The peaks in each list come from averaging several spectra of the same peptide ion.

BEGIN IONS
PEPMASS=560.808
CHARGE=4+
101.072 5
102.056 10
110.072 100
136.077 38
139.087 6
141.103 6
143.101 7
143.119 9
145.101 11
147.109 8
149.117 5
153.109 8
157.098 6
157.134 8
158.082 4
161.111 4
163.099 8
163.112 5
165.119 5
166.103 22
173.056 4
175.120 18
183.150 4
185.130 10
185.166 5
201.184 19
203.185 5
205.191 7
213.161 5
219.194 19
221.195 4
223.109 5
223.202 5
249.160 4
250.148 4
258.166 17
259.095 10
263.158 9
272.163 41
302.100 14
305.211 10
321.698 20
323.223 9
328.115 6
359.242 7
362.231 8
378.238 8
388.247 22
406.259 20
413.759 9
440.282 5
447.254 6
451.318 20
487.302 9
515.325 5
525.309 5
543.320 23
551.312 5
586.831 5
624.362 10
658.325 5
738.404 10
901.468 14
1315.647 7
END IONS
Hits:
* [iTRAQ8plex]-THVLAVN[Deamidated]GEIYNHQALR (0.99)
Modifications: an iTRAQ 8-plex tag on the N-terminus and deamidation on N7 | Calculated monoisotopic mass: 2239.2016 Da | Bond coverage: 12 of 16 | Order not shown by the fragments: N7-I10, A15-L16
Peak assignments: 175.120 is y1; 359.242 is y3; 487.302 is y4; 624.362 is y5; 738.404 is y6; 901.468 is y7; 1315.647 is y11; 658.325 is y11^2; 406.259 is b1; 543.320 is b2; 272.163 is b2^2; 321.698 is b3^2; 378.238 is b4^2; 413.759 is b5^2; 525.309 is b2-18; 263.158 is b2-18^2; 515.325 is a2; 157.134 is LA-28 internal; 173.056 is N[Deamidated]G internal; 185.130 is LA internal; 185.166 is VL-28 internal; 213.161 is VL internal; 302.100 is N[Deamidated]GE internal; 101.072 is imm(Q); 102.056 is imm(E); 110.072 is imm(H); 136.077 is imm(Y); 305.211 is intact tag

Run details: The sample is from Escherichia coli. Fragment ions were generated by HCD.